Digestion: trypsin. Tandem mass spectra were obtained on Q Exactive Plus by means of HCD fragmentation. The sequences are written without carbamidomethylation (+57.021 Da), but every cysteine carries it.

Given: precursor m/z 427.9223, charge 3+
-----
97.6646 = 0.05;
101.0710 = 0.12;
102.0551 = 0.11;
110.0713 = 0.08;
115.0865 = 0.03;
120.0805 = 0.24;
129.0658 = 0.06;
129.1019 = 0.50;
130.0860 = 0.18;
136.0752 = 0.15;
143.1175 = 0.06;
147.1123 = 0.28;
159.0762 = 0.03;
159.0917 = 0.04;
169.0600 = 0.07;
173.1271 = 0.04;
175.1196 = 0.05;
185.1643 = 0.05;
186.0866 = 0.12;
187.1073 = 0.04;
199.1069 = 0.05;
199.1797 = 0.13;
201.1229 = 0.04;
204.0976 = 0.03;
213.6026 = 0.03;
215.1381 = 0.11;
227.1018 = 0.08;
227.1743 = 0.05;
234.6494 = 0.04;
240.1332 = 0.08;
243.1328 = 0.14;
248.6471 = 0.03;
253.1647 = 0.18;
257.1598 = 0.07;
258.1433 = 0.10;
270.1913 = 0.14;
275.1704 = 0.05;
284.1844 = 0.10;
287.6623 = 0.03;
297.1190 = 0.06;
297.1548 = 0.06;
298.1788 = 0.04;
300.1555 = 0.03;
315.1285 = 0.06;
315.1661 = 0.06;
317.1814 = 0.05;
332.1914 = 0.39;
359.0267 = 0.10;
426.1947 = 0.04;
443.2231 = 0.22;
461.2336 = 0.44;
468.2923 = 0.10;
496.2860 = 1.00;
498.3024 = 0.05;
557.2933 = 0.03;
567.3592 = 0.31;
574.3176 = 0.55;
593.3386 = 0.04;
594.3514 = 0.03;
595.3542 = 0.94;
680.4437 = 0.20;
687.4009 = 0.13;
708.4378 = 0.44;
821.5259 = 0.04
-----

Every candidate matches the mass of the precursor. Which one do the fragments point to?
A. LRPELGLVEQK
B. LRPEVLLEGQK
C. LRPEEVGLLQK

B, peptide LRPEVLLEGQK.

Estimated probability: 0.99
Peak annotations:
- 496.2860: b4
- 595.3542: b5
- 574.3176: y5
- 129.1019: y1-H2O
- 461.2336: y4
- 708.4378: b6
- 332.1914: y3
- 567.3592: a5
- 147.1123: y1
- 443.2231: y4-H2O
- 680.4437: a6
- 253.1647: b2-NH3
- 130.0860: y1-NH3
- 270.1913: b2
- 243.1328: LE internal
- 199.1797: LL-CO internal
- 687.4009: y6
- 186.0866: GQ internal
- 101.0710: Q immonium
- 102.0551: E immonium
- 215.1381: LE-CO internal
- 468.2923: a4
- 258.1433: y2-NH3
- 240.1332: b4-NH3 2+
- 227.1018: PE internal
- 257.1598: y2-H2O
- 297.1190: EGQ-H2O internal
- 315.1661: y3-NH3
- 315.1285: EGQ internal
- 275.1704: y2
- 199.1069: PE-CO internal
- 227.1743: LL internal
- 175.1196: b3-H2O 2+
- 821.5259: b7
- 298.1788: b5 2+
- 248.6471: b4 2+
- 557.2933: y5-NH3
- 300.1555: LEG internal
- 287.6623: y5 2+